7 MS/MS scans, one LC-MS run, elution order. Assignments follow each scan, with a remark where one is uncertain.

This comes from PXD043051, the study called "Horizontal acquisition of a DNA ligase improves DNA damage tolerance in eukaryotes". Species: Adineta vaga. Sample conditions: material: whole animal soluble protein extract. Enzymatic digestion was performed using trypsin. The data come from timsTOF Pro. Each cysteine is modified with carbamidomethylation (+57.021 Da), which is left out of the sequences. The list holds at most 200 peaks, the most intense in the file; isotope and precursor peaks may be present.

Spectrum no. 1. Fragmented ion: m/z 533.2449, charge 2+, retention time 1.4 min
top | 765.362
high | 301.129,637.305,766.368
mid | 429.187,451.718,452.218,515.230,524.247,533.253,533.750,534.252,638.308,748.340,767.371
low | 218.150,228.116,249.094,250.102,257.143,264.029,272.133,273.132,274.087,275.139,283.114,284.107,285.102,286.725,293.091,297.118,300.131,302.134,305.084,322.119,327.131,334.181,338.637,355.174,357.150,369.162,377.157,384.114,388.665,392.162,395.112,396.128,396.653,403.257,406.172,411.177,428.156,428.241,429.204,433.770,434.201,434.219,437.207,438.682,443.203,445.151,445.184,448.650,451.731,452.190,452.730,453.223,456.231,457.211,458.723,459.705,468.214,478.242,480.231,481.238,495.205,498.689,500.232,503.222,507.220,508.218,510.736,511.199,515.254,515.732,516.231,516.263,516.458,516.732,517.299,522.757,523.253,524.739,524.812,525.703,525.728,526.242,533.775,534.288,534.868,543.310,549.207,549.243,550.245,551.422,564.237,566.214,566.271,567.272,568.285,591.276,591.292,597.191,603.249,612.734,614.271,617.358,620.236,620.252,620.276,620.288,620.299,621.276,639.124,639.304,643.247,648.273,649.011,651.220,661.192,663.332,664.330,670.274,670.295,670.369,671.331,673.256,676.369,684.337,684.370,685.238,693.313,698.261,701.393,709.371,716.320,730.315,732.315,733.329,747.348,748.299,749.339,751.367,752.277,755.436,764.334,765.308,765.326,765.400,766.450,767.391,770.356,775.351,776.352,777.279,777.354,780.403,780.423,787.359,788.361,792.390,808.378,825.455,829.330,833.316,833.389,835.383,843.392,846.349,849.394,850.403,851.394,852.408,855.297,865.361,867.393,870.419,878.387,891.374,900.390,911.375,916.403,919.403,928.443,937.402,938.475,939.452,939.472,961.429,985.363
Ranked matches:
* YHQANYNR, likely
Precursor neutral mass: 1064.475 Da
Explained peaks: 272.133 y2-NH3, 273.132 a2, 283.114 b2-H2O, 301.129 b2, 302.134 b2 M+1, 411.177 b3-H2O, 429.187 b3, 443.203 y7-NH3++, 451.718 y7++, 452.218 y7++ M+1, 500.232 b4, 524.247 parent-H2O++, 524.739 parent-NH3++, 549.243 y4-NH3, 550.245 y4-NH3 M+1, 566.271 y4, 567.272 y4 M+1, 614.271 b5, 620.276 y5-NH3, 621.276 y5-NH3 M+1, 637.305 y5, 638.308 y5 M+1, 748.340 y6-NH3, 749.339 y6-NH3 M+1, 765.362 y6, 766.368 y6 M+1, 767.371 y6 M+2, 891.374 b7

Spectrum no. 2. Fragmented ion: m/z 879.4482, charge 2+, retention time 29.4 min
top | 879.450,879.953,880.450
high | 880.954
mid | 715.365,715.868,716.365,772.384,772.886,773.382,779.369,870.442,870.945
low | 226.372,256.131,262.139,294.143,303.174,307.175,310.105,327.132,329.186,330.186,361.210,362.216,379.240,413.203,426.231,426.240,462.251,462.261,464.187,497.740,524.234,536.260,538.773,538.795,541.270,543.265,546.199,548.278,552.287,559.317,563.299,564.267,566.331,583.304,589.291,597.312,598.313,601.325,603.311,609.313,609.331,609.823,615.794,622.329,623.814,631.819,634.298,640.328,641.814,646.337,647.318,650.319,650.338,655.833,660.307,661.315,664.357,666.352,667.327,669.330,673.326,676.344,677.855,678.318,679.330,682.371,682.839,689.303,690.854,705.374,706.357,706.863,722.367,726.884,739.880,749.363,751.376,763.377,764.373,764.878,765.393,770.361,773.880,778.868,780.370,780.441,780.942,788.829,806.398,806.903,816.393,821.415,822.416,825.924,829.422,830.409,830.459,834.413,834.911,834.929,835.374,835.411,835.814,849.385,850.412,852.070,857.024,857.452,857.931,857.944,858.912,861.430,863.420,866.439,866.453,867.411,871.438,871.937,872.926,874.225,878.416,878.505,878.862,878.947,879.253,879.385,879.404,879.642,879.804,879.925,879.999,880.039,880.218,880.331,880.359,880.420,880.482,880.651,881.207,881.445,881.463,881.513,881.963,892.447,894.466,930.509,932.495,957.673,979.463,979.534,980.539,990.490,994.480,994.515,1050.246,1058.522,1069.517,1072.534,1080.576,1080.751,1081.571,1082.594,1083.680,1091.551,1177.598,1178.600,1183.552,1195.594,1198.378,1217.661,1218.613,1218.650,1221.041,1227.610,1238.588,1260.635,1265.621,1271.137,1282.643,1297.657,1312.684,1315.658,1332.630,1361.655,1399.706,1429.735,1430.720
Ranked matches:
* TLNPDHTVTTTTTIDK, toss-up
Precursor neutral mass: 1756.882 Da
Explained peaks: 262.139 y2, 327.132 int. NPD, 329.186 b3, 426.240 b4, 464.187 int. NPDH, 524.234 b5-NH3, 541.270 b5, 559.317 y5-H2O, 609.331 y11++, 641.814 b12++, 660.307 b6-H2O, 678.318 b6, 706.357 y13-H2O++, 706.863 y13-NH3++, 715.365 y13++, 715.868 y13++ M+1, 716.365 y13++ M+2, 739.880 b14-H2O++, 751.376 a7, 763.377 y14-H2O++, 772.384 y14++, 772.886 y14++ M+1, 773.382 y14++ M+2, 773.880 y14++ M+3, 779.369 b7, 780.370 b7 M+1, 806.398 b15++, 806.903 b15++ M+1, 861.430 b8-NH3, 870.442 parent-H2O++, 870.945 parent-NH3++, 879.450 parent++, 979.534 y9, 980.539 y9 M+1, 1080.576 y10, 1081.571 y10 M+1, 1217.661 y11, 1265.621 b12-NH3, 1282.643 b12, 1315.658 y12-NH3, 1429.735 y13

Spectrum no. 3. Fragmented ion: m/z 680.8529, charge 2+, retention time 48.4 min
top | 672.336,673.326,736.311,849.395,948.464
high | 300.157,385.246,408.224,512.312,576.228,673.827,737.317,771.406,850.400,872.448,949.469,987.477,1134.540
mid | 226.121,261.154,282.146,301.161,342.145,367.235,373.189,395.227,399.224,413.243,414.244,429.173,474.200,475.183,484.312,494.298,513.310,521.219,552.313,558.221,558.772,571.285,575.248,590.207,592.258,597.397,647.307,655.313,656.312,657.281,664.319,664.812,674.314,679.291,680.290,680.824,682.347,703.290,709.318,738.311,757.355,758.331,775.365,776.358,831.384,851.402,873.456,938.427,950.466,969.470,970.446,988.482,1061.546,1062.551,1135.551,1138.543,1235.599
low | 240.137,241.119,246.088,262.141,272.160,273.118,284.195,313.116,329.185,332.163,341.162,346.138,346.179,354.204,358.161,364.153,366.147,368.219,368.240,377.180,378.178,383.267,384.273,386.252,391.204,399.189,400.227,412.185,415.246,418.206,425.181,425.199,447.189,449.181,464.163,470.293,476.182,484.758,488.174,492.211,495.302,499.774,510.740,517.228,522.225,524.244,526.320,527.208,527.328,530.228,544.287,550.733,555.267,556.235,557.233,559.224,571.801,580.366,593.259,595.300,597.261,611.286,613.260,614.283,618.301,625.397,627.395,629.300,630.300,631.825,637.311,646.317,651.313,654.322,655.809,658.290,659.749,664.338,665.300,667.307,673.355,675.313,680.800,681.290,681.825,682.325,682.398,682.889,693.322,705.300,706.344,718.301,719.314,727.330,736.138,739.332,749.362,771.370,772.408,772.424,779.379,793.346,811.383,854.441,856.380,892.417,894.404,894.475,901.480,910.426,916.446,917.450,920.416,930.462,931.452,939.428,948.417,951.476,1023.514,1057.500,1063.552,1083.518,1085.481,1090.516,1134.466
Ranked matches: no reliable match
Precursor neutral mass: 1359.691 Da

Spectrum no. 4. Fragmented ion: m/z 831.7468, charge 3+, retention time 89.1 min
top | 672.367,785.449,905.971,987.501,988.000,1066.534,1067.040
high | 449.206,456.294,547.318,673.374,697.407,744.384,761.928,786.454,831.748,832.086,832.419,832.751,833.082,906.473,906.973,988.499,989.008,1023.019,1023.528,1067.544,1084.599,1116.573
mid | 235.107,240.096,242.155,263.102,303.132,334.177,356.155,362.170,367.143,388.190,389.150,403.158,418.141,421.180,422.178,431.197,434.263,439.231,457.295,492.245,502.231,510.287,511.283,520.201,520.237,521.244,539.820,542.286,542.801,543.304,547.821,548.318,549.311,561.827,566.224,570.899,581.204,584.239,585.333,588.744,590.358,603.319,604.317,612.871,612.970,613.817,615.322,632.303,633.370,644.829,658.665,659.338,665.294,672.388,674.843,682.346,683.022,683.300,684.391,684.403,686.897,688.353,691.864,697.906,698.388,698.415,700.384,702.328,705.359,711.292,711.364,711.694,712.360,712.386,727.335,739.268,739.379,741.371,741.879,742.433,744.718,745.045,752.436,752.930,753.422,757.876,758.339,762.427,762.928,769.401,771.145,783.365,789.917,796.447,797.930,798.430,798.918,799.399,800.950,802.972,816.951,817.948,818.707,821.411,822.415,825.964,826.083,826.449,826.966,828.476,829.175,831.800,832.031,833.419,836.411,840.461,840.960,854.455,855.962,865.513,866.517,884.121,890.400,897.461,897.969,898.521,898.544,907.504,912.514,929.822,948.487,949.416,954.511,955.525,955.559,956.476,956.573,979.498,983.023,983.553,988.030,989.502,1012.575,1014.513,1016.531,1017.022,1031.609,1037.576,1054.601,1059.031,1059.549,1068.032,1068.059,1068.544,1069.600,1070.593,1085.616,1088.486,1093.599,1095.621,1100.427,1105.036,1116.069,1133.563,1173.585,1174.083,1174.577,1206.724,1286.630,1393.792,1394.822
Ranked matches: no peptide assigned
Precursor neutral mass: 2492.219 Da

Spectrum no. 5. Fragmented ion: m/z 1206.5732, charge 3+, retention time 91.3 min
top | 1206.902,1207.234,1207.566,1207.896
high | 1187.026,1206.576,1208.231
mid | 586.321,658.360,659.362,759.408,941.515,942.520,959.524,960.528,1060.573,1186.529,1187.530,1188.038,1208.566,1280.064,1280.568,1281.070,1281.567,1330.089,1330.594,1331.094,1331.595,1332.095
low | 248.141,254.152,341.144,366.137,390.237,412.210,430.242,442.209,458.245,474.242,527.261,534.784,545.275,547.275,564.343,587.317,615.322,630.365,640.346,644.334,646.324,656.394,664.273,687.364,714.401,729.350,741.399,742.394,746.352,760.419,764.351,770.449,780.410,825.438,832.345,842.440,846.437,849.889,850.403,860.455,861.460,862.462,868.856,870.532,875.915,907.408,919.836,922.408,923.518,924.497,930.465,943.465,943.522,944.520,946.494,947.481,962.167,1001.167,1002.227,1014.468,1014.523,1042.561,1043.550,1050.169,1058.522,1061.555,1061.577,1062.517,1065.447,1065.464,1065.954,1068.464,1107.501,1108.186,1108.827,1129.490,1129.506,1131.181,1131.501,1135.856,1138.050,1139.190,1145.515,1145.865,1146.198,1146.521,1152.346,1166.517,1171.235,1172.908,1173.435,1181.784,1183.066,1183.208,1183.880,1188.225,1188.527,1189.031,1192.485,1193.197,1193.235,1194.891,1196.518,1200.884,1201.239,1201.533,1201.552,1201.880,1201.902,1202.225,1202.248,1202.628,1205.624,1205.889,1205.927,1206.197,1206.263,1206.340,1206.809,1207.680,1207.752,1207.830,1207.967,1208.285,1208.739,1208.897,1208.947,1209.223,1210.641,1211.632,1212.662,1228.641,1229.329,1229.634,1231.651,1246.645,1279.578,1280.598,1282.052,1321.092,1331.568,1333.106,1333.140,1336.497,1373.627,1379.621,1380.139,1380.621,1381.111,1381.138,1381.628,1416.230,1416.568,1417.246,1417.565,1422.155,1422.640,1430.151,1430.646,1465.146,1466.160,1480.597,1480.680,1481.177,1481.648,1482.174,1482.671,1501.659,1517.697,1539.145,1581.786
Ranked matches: unidentified
Precursor neutral mass: 3616.698 Da

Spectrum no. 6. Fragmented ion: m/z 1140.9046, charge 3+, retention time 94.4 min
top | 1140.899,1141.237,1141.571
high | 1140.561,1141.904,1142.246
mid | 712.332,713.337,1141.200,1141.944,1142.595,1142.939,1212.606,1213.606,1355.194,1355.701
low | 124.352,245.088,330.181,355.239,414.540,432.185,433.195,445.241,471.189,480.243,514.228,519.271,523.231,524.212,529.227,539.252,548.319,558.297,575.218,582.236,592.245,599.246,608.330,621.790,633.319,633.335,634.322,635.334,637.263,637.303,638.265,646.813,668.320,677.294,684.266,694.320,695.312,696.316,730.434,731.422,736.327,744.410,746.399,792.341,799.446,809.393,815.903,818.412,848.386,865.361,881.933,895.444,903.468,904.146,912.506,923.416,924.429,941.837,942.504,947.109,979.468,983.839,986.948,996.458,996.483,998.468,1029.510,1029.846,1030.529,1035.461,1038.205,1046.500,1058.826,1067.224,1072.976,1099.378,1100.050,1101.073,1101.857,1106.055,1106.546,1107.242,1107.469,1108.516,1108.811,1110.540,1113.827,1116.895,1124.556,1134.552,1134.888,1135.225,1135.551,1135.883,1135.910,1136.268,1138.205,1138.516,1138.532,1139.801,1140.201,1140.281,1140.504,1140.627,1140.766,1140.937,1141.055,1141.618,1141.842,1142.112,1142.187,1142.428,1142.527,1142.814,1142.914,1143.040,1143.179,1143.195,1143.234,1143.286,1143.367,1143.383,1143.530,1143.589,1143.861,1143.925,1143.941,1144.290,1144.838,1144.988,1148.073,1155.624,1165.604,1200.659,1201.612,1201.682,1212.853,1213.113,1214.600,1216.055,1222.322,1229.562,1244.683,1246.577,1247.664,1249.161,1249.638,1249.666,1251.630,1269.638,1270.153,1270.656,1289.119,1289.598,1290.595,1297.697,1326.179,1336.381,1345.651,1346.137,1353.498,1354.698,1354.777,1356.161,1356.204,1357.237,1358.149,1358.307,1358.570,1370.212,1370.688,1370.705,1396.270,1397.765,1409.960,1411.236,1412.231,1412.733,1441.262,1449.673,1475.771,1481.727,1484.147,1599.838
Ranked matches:
* GSYYQLPNPADQVLASDADLVIGHGFQFEIR, toss-up
Precursor neutral mass: 3419.692 Da
Explained peaks: 471.189 b4, 599.246 b5, 694.320 b6-H2O, 695.312 b6-NH3, 696.316 b6-NH3 M+1, 712.332 b6, 713.337 b6 M+1, 792.341 b7-NH3, 809.393 b7, 923.416 b8, 1135.225 parent-NH3+++, 1135.551 parent-NH3+++ M+1, 1135.883 parent-NH3+++ M+2, 1140.899 parent+++, 1165.604 y21++, 1249.638 y23++, 1355.194 y25++, 1355.701 y25++ M+1, 1356.161 b26-H2O++, 1356.204 y25++ M+2, 1397.765 y12-H2O, 1475.771 y27++

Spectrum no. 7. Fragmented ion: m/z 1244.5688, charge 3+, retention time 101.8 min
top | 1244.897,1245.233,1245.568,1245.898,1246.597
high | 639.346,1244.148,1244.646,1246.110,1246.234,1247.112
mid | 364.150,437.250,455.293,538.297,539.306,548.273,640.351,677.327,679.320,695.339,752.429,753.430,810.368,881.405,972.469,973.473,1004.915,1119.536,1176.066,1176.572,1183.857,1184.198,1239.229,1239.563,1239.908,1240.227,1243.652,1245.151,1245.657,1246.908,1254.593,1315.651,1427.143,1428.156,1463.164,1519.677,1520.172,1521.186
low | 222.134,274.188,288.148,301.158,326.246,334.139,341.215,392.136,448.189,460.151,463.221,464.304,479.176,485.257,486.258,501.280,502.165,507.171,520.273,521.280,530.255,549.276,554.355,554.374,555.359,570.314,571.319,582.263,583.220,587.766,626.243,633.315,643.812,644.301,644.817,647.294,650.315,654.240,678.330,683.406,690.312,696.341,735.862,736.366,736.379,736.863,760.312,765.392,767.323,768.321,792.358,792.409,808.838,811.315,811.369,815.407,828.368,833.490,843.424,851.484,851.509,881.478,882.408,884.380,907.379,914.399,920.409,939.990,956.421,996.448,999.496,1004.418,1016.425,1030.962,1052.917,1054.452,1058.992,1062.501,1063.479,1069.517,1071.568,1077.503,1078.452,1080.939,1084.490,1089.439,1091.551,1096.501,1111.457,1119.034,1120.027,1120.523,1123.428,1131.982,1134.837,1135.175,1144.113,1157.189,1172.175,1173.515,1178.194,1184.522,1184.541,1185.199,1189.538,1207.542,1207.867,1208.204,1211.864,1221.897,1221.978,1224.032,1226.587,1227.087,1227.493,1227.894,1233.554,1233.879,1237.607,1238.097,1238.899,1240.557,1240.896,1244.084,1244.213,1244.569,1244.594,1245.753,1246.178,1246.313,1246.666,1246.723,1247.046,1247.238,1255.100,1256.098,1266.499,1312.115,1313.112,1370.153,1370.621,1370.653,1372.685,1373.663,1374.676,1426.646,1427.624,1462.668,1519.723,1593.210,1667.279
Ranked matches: no peptide assigned
Precursor neutral mass: 3730.685 Da